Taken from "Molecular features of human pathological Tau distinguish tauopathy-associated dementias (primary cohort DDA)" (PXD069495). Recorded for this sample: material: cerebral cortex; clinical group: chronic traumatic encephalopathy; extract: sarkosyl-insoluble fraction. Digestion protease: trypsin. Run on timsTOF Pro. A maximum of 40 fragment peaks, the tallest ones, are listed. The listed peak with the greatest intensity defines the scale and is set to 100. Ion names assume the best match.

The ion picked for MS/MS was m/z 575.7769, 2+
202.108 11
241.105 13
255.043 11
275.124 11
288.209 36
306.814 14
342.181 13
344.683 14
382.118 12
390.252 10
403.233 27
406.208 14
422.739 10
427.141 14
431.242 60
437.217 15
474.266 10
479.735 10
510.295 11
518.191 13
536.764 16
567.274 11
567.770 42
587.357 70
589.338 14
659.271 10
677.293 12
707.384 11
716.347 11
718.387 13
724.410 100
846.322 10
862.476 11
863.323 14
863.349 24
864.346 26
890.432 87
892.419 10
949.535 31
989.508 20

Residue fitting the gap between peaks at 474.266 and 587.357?
The step is 113.091; leucine or isoleucine (L/I) has residue mass 113.084 and matches it.

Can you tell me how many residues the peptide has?
9 residues.

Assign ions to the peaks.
{"y6": 724.410, "y5": 587.357, "y7²⁺": 431.242, "y2": 288.209, "y3": 403.233, "b7 iso1": 864.346, "b7": 863.349, "internal-HIAD": 437.217, "b3": 427.141, "b5": 677.293, "internal-HH": 275.124, "y6-NH3": 707.384, "prec-NH3²⁺": 567.274, "y4": 474.266, "b5-H2O": 659.271}

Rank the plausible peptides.
1. C[Propionamide]DHHIADLR [0.99]

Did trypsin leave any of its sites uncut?
Missed sites: 0.

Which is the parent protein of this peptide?
Growth arrest-specific protein 7 (GAS7, O60861), residues 318 to 326.